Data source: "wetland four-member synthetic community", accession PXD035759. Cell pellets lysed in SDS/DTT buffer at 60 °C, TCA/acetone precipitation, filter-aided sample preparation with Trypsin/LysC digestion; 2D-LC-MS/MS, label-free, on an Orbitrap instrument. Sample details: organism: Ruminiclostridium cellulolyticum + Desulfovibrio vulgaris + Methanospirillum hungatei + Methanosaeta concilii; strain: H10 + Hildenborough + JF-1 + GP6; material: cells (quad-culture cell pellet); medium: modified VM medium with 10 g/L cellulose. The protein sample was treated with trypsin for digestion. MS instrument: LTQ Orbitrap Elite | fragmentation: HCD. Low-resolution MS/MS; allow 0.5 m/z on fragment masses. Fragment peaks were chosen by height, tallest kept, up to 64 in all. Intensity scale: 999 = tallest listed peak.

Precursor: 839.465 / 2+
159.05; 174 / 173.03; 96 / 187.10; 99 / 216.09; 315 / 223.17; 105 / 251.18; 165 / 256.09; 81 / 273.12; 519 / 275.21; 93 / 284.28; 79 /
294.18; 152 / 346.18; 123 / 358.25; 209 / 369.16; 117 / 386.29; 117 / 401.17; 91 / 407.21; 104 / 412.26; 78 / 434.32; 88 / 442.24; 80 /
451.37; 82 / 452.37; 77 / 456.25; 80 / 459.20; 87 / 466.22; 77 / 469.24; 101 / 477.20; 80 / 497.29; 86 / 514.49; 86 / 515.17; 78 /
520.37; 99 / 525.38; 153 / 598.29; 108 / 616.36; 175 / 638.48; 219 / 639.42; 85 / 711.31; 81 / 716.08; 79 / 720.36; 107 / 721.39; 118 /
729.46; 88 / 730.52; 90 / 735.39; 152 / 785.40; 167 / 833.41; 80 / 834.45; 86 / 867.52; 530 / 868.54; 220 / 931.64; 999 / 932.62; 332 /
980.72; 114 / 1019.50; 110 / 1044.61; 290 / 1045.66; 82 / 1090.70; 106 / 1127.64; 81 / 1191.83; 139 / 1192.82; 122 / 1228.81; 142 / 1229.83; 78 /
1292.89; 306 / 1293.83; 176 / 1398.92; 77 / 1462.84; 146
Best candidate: SQGLTFLPVSQLIM[Oxidation]K
Confidence in the match: very high
Monoisotopic mass: 1676.9171 Da | Share of listed intensity explained: 53% | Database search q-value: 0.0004 | Protein: Polysaccharide deacetylase (Ccel_0567, B8I724) | Position in protein: 229-243 | Taxon: Ruminiclostridium cellulolyticum | Residues whose order the peaks leave open: S1-Q2, S10-Q11, M14-K15
Identified fragments:
| m/z | ion |
|---|---|
| 216.09 | b2 |
| 256.09 | b3-NH3 |
| 273.12 | b3 |
| 294.18 | y2 |
| 358.25 | a4 |
| 369.16 | b4-NH3 |
| 386.29 | b4 |
| 407.21 | y3 |
| 459.20 | a5 |
| 466.22 | y8++ |
| 469.24 | b5-H2O |
| 520.37 | y4 |
| 616.36 | b6-H2O |
| 729.46 | b7-H2O |
| 735.39 | y6 |
| 834.45 | y7 |
| 931.64 | y8 |
| 932.62 | y8 isotope |
| 1044.61 | y9 |
| 1045.66 | y9 isotope |
| 1191.83 | y10 |
| 1192.82 | y10 isotope |
| 1292.89 | y11 |
| 1293.83 | y11 isotope |
| 1462.84 | y13 |